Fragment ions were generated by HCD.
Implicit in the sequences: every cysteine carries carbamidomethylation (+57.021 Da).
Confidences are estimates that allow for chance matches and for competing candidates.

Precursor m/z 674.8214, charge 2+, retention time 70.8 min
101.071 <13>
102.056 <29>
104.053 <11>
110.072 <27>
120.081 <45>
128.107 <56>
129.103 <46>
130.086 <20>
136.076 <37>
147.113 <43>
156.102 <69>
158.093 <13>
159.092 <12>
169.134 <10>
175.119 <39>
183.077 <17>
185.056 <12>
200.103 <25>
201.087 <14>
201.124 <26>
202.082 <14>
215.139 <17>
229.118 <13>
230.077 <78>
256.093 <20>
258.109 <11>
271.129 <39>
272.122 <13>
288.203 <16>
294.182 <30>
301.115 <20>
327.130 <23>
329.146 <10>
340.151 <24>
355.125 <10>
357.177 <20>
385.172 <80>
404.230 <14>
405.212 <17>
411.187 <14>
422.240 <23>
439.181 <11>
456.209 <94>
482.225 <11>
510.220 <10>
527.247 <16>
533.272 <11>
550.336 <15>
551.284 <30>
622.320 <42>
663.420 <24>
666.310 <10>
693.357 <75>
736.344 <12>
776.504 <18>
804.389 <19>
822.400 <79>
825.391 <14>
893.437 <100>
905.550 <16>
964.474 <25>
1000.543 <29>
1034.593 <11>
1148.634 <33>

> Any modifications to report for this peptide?
Yes. To report: acetylation on the N-terminus.

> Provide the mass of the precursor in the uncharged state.
Applying (m/z − 1.00728) × 2 yields 1347.628 Da.

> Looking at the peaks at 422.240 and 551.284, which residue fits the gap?
The residue matching the gap of 129.044 is glutamate (E), residue mass 129.043.

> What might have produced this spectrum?
[+42.0106]-LDNAAEAAEQFK
Assignment confidence: confident, 99%

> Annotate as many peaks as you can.
immonium Q at 101.071 | immonium E at 102.056 | immonium F at 120.081 | a1 at 128.107 | y1-H2O at 129.103 | y1-NH3 at 130.086 | y1 at 147.113 | b1 at 156.102 | internal AE-H2O at 183.077 | internal AE at 201.087 | internal DN-CO at 202.082 | internal DN at 230.077 | internal EQ at 258.109 | b2 at 271.129 | internal AAE at 272.122 | y2 at 294.182 | internal DNA at 301.115 | internal AEQ at 329.146 | a3 at 357.177 | b3 at 385.172 | y3-H2O at 404.230 | y3-NH3 at 405.212 | y3 at 422.240 | b4-NH3 at 439.181 | b4 at 456.209 | b5-NH3 at 510.220 | b5 at 527.247 | y4-H2O at 533.272 | y4 at 551.284 | y5 at 622.320 | parent-NH3²⁺ at 666.310 | y6 at 693.357 | y7-H2O at 804.389 | y7 at 822.400 | y8 at 893.437 | y9 at 964.474

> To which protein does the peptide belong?
DnaJ homolog subfamily C member 21 (DNAJC21, Q5F1R6), residues 36 to 47.